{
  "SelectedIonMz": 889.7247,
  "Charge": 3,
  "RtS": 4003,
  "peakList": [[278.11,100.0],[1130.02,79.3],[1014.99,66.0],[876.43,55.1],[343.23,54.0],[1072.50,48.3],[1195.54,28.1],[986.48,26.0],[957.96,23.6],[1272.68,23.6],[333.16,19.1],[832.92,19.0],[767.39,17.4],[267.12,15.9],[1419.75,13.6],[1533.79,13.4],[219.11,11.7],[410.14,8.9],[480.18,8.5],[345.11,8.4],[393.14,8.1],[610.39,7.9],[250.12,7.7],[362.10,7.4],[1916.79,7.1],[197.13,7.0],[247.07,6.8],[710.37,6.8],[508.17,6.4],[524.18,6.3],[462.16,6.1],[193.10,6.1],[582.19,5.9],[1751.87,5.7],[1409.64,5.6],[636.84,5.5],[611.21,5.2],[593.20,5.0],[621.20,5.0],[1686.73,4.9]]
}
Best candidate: GGYMDDGGYSMNFNMSSSRGPLPVK - near certain, 99%
Modifications: none
Molecular formula: C113H171N31O38S3
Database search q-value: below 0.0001
Stretches of unproven order: G1-Y3, N14-R19, G20-L22, P23-K25
Ions assigned: 278.11 = b(3), 1130.02 = y(21)(2+), 1014.99 = y(19)(2+), 876.43 = y(16)(2+), 343.23 = y(3), 1072.50 = y(20)(2+), 1195.54 = y(22)(2+), 986.48 = y(18)(2+), 957.96 = y(17)(2+), 1272.68 = y(12), 832.92 = y(15)(2+), 767.39 = y(14)(2+), 1419.75 = y(13), 1533.79 = y(14), 410.14 = internal-YMD, 345.11 = internal-DDGG, 393.14 = internal-DGGY, 610.39 = y(6), 250.12 = a(3), 362.10 = internal-MDD, 197.13 = internal-PV, 247.07 = internal-MD, 710.37 = y(13)(2+), 524.18 = b(5), 1751.87 = y(16), 636.84 = y(12)(2+), 621.20 = b(6)-H2O

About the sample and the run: The analysed material came from Mus musculus. Proteins were digested with trypsin. MS instrument: Q Exactive HF-X | fragmentation: HCD.